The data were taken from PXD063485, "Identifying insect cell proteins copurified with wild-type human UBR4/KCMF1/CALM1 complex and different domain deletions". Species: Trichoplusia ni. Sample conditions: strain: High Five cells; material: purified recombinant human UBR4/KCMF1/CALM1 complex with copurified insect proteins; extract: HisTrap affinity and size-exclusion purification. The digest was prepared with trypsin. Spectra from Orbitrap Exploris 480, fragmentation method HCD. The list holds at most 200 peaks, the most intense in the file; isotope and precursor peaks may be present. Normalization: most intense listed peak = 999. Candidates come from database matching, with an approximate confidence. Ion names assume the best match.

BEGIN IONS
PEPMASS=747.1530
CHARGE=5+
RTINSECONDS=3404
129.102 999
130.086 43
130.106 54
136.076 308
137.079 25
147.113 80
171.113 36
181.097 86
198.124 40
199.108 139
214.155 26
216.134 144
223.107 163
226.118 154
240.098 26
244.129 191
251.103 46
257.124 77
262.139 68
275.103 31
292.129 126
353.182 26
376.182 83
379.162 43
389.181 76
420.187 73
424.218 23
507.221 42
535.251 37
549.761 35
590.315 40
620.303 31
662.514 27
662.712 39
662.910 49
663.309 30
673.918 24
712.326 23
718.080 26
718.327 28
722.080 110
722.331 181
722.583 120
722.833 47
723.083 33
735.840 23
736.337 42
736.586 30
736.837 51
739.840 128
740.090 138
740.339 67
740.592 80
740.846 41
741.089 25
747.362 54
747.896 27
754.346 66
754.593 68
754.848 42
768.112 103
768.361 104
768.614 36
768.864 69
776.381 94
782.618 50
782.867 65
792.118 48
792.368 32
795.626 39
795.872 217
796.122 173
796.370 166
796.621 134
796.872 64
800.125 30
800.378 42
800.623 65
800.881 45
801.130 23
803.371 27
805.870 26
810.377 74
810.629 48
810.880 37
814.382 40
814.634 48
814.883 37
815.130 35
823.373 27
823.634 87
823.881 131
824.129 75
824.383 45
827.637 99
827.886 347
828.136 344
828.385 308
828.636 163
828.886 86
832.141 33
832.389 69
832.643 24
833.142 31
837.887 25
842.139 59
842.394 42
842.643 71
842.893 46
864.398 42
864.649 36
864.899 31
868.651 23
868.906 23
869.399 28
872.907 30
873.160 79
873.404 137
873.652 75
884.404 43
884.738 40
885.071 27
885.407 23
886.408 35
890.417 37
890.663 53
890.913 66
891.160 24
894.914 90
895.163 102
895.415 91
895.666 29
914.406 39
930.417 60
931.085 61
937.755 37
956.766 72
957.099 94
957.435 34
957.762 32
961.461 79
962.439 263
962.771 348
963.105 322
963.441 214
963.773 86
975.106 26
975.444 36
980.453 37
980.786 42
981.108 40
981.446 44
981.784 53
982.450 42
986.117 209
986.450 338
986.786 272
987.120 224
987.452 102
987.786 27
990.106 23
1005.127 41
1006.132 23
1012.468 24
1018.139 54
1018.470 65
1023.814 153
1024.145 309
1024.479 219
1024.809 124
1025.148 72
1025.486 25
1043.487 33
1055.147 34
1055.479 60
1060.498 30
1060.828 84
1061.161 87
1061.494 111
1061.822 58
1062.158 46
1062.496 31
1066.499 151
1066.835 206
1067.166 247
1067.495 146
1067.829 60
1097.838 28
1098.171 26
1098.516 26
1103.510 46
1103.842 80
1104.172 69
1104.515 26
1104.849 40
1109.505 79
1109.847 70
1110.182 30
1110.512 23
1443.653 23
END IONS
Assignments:
147.113	y1 +K
262.139	y2 +D
376.182	y3 +N
590.315	y5 +TI
961.461	y9
549.761	y10 2+ +H
420.187	y11 3+ +C[+57.0215]
930.417	y16 2+
884.404	y22 3+
962.439	y24 3+ +PH
1023.814	y26 3+ +IA
1066.499	y27 3+ +Q
244.129	b2 +[+57.0215]-VS
535.251	b4 +YQ
663.309	b5 +Q
986.117	b24 3+
1005.127	b25 3+ +G
130.086	y1-NH3
226.118	b2-H2O
389.181	b3-H2O
129.102	a1
216.134	a2
379.162	internal SYQ
507.221	internal SYQQ
136.076	imm Y
130.106	a1 isotope
137.079	imm Y isotope
884.738	y22 3+ isotope
885.071	y22 3+ 2nd isotope
885.407	y22 3+ 3rd isotope
962.771	y24 3+ isotope
963.105	y24 3+ 2nd isotope
963.441	y24 3+ 3rd isotope
986.450	b24 3+ isotope
986.786	b24 3+ 2nd isotope
987.120	b24 3+ 3rd isotope
1024.145	y26 3+ isotope
1024.479	y26 3+ 2nd isotope
1024.809	y26 3+ 3rd isotope
1066.835	y27 3+ isotope
1067.166	y27 3+ 2nd isotope
1067.495	y27 3+ 3rd isotope
Candidates:
1. [+57.0215]-VSYQQIAPHMTRQFQSRC[+57.0215]PTC[+57.0215]HGQGETINDK: likely
Observed mass: 3730.729 Da